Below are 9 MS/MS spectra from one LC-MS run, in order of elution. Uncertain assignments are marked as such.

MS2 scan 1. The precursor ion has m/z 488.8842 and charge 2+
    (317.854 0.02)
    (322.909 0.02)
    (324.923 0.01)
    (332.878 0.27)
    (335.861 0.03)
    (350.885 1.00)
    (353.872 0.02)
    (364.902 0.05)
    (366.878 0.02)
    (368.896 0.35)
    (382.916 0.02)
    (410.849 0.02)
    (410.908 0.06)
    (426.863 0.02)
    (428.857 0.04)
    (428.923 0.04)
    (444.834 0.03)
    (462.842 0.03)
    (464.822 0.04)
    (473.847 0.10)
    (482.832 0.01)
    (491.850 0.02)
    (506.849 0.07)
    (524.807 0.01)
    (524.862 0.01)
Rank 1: no confident match

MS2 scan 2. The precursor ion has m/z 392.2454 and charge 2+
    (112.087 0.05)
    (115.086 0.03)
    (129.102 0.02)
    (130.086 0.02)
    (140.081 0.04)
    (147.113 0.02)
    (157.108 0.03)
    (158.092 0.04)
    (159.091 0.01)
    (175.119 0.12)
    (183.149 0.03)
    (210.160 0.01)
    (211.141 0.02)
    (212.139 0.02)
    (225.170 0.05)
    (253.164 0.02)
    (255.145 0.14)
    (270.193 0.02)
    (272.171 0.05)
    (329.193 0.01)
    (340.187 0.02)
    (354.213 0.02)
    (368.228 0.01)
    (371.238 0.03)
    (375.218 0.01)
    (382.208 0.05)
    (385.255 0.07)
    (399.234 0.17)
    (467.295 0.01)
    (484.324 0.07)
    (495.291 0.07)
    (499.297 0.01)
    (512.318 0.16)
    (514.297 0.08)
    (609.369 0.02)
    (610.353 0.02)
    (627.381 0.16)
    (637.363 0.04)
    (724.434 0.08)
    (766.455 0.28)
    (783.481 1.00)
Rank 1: no confident match

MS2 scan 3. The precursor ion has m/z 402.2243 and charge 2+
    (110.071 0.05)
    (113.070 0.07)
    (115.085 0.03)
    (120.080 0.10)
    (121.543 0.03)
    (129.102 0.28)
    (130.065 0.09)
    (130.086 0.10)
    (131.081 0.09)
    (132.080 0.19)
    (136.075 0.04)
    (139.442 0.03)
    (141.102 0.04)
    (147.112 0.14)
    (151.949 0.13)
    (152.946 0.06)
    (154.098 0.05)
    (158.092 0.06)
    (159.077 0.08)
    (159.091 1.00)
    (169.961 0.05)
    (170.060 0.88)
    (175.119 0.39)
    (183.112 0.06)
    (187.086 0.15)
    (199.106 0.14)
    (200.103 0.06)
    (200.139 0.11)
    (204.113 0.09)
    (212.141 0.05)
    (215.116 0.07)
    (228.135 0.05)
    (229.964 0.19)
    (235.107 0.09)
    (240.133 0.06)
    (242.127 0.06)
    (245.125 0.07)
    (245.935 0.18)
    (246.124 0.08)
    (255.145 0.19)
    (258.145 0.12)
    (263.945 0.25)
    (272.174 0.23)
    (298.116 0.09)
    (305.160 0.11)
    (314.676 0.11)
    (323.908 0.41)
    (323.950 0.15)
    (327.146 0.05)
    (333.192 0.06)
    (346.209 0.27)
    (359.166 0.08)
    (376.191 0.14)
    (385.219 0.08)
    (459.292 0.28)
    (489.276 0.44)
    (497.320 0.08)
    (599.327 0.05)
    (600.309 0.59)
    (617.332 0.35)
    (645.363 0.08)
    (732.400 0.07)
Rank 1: ASWIAQK (confidence 0.80)
Peak assignments: 129.102 -> y1-18 | 130.086 -> y1-17 | 131.081 -> a2 | 147.112 -> y1 | 159.077 -> b2 | 159.091 -> imm(W) | 258.145 -> y2-17 | 314.676 -> y5-17^2 | 327.146 -> b3-18 | 346.209 -> y3 | 459.292 -> y4 | 645.363 -> y5 | 732.400 -> y6

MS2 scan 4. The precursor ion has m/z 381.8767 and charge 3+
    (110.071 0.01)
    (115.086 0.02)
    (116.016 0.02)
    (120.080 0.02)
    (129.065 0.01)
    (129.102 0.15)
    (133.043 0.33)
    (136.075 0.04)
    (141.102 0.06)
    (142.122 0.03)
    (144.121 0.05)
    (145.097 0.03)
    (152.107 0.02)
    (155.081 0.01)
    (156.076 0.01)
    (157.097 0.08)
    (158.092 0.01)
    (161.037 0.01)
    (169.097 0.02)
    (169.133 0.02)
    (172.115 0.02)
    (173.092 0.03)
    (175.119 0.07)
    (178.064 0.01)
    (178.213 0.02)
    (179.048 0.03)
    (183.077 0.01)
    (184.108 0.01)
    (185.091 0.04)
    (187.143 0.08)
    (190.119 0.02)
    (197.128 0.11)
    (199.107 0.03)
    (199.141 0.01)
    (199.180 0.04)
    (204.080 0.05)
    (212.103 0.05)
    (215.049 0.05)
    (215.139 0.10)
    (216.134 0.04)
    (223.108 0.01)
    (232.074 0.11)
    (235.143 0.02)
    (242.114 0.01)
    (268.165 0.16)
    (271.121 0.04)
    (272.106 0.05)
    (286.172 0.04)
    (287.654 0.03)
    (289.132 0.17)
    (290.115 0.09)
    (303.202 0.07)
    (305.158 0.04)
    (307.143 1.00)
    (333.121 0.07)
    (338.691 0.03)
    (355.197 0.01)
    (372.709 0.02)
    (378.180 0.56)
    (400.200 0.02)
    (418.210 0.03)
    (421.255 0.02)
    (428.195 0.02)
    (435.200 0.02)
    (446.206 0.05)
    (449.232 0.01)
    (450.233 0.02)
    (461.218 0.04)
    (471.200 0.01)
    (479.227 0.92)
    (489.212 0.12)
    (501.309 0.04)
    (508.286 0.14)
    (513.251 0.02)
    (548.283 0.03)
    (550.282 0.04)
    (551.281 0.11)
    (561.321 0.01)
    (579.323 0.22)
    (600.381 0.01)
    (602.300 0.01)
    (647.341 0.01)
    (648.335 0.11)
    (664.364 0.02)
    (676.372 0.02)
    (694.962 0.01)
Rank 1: unknown

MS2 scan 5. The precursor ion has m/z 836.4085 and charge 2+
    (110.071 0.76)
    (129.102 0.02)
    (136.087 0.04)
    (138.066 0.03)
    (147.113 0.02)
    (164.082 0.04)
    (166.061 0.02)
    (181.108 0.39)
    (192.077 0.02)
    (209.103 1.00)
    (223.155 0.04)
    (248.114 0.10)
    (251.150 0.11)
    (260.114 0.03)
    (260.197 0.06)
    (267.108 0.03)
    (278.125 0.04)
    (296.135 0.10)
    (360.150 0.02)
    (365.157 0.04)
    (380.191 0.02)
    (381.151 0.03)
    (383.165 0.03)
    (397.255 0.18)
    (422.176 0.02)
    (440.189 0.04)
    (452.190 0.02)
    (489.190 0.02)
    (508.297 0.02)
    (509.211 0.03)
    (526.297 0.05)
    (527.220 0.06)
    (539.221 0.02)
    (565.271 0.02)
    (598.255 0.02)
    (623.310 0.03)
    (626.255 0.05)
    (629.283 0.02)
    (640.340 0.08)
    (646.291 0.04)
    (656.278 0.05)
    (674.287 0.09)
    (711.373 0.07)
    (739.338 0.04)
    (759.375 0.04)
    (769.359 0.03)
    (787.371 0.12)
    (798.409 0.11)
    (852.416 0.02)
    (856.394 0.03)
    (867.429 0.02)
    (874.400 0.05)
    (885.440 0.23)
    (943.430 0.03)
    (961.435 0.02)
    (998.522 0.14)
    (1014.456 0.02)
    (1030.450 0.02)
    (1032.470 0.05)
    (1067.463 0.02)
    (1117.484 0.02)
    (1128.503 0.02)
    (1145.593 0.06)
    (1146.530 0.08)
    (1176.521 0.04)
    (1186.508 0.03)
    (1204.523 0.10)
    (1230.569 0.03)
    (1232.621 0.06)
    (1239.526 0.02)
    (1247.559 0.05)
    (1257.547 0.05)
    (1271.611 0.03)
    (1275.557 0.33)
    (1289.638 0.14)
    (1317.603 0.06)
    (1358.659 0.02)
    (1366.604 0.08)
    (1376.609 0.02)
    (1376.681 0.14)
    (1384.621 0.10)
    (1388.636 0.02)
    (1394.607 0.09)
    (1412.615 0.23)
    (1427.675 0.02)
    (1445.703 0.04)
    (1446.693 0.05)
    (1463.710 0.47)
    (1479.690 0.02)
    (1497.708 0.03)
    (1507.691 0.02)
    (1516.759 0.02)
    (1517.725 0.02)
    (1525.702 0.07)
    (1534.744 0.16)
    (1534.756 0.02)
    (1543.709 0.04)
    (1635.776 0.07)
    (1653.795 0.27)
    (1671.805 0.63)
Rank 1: not identified

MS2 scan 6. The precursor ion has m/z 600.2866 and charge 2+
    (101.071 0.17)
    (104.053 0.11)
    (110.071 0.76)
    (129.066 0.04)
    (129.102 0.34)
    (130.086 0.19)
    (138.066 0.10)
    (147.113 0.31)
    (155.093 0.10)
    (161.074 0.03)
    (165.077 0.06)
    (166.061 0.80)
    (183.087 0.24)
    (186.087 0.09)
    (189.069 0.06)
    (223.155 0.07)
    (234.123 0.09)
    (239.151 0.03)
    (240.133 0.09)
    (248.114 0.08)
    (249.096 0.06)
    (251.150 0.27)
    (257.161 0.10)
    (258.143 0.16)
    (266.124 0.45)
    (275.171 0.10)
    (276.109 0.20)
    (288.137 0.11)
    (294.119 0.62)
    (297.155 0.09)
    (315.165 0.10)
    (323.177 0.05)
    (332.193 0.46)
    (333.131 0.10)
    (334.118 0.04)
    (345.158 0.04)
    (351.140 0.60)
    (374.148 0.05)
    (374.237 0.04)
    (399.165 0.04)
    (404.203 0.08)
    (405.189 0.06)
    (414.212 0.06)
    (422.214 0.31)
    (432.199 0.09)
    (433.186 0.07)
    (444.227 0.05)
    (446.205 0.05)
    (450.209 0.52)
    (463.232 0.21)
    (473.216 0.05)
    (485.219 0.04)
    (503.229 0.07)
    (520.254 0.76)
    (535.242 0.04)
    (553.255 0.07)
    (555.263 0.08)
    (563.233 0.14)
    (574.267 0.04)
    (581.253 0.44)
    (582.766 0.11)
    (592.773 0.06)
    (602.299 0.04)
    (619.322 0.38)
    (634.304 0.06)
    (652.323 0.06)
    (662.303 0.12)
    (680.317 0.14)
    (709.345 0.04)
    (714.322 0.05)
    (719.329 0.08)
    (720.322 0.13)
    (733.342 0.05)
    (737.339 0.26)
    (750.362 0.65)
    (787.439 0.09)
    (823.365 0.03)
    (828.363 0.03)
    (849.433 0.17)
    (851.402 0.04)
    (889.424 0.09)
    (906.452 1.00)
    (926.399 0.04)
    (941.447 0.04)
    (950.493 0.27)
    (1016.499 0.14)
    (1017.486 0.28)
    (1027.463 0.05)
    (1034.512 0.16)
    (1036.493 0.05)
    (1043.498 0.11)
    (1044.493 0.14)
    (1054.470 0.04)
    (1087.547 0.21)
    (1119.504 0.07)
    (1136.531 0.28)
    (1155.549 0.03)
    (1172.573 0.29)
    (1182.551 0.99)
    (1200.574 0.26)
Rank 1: no reliable match
Several fragments fit a peptide of similar m/z: LHYNEGLNIK (2+, m/z 600.82): 147.113 -> y1 | 251.150 -> b2 | 374.237 -> y3 | 414.212 -> b3 | 714.322 -> b6 | 941.447 -> b8 | 950.493 -> y8 | 1087.547 -> y9

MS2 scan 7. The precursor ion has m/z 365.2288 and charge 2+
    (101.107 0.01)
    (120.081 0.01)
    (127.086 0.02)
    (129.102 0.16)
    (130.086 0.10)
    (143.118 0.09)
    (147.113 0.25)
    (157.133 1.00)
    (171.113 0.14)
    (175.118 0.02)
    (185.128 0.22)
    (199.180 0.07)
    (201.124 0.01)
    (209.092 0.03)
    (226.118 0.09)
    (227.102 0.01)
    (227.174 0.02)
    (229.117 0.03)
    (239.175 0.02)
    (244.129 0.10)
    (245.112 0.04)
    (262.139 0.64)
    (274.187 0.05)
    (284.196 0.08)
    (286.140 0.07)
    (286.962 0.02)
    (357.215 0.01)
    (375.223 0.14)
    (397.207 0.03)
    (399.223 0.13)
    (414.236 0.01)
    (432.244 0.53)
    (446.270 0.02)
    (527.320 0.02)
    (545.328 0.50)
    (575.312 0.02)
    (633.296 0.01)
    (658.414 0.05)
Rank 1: ALLGLDK (confidence 0.95)
Monoisotopic mass: 728.4432 Da; Order not fixed by the main ion series: none
Peak assignments: 101.107 -> imm(K) | 129.102 -> y1-18 | 130.086 -> y1-17 | 143.118 -> internal-LG-28 | 147.113 -> y1 | 157.133 -> a2 | 171.113 -> internal-LG | 185.128 -> b2 | 199.180 -> internal-LL-28 | 201.124 -> internal-LD-28 | 227.174 -> internal-LL | 229.117 -> internal-LD | 244.129 -> y2-18 | 245.112 -> y2-17 | 262.139 -> y2 | 284.196 -> internal-LLG | 286.140 -> internal-GLD | 357.215 -> y3-18 | 375.223 -> y3 | 399.223 -> internal-LGLD | 414.236 -> y4-18 | 432.244 -> y4 | 527.320 -> y5-18 | 545.328 -> y5 | 658.414 -> y6

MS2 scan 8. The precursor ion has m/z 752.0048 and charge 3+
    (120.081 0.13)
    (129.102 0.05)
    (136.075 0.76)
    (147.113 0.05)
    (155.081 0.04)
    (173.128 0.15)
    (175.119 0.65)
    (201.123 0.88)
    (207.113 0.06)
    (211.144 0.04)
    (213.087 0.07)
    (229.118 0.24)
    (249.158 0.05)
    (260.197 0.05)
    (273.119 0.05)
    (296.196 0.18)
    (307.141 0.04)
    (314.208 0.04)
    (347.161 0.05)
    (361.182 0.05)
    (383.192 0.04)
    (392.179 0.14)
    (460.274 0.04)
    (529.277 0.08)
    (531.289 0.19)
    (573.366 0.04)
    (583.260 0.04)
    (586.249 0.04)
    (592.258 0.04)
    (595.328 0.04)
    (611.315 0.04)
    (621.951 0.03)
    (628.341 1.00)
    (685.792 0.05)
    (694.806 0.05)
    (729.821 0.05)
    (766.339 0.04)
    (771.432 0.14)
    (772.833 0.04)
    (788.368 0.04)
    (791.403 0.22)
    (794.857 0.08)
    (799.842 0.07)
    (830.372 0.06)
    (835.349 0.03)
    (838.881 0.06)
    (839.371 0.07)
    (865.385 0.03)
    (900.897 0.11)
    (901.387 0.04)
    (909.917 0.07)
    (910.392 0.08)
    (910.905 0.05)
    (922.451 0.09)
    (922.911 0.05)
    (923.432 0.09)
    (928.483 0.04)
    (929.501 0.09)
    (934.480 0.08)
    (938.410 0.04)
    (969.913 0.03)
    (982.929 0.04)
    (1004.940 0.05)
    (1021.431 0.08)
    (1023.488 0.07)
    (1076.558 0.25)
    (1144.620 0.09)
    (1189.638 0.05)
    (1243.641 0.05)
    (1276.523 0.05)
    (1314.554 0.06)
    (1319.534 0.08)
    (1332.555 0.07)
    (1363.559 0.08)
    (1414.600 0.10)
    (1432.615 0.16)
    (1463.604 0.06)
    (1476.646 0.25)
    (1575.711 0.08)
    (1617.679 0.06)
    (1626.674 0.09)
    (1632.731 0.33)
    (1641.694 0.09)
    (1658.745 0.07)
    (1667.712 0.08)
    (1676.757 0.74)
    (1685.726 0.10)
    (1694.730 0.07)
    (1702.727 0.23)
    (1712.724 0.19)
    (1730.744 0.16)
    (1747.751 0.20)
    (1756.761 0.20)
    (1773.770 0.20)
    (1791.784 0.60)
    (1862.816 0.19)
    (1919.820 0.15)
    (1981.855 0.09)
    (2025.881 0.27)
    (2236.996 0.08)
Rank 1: unassigned

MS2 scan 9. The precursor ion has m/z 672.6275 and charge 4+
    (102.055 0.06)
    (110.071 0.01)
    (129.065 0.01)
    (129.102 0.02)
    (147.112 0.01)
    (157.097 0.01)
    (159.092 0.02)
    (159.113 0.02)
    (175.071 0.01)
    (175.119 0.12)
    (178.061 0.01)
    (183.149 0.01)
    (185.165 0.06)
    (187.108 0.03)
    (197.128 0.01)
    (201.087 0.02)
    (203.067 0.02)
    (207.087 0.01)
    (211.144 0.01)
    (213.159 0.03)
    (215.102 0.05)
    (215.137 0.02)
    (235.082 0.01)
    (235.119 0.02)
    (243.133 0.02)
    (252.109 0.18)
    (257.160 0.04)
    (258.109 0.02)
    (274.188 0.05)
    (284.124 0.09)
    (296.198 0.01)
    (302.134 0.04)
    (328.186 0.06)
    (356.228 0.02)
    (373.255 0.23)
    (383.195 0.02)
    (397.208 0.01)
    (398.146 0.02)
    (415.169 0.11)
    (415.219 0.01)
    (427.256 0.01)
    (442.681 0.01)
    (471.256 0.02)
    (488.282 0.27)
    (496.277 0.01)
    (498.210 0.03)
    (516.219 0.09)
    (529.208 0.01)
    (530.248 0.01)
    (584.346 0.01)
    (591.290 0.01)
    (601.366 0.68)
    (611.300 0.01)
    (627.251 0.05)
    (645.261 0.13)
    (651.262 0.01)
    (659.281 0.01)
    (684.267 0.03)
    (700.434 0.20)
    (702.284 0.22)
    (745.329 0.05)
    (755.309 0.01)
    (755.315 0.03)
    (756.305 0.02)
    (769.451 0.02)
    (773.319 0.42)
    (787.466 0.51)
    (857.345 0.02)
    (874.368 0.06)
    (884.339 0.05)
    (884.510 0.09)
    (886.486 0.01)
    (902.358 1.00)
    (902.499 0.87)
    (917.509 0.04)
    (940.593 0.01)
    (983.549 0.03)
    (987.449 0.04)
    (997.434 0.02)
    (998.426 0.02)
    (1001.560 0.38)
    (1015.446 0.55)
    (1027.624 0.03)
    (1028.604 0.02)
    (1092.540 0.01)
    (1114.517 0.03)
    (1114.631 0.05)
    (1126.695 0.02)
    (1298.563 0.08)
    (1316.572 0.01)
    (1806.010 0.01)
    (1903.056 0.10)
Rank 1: LPSSSSLLPHADVAWVSSLRPLLNK (confidence 0.85)
Monoisotopic mass: 2686.4806 Da; Order not fixed by the main ion series: L1-P2, S3-L8, H10-W15, S18-N24
Peak assignments: 110.071 -> imm(H) | 129.102 -> y1-18 | 147.112 -> y1 | 159.092 -> imm(W) | 183.149 -> a2 | 211.144 -> b2 | 356.228 -> y3-18 | 940.593 -> y8 | 1027.624 -> y9 | 1126.695 -> y10 | 1806.010 -> y16 | 1903.056 -> y17

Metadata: Digestion protease: trypsin. Spectra from Orbitrap Fusion Lumos.